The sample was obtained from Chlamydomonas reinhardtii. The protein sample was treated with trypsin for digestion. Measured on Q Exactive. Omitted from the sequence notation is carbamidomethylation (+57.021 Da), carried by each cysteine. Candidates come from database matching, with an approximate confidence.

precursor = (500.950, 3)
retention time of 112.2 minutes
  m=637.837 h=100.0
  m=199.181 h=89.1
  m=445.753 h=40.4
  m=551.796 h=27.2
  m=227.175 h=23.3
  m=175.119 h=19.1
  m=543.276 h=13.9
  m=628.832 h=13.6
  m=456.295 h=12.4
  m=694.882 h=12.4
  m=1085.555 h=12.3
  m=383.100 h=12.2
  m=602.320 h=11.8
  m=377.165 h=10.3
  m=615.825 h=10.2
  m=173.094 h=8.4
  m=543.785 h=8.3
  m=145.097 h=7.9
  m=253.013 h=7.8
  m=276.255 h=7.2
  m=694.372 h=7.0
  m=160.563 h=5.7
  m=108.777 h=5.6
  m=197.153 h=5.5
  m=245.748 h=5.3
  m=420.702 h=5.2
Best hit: LIATPDFMRPLAR (high)
Calculated mass: 1499.8283 Da
Explained intensity: 77%
Bonds covered: 7 of 12
Observed mass: 1499.828 Da
Peaks accounted for: 175.119 (y1); 199.181 (a2); 227.175 (b2); 445.753 (y7++); 456.295 (y4); 543.276 (y9-NH3++); 551.796 (y9++); 602.320 (y10++); 628.832 (y11-H2O++); 637.837 (y11++); 694.372 (y12++); 1085.555 (y9-NH3)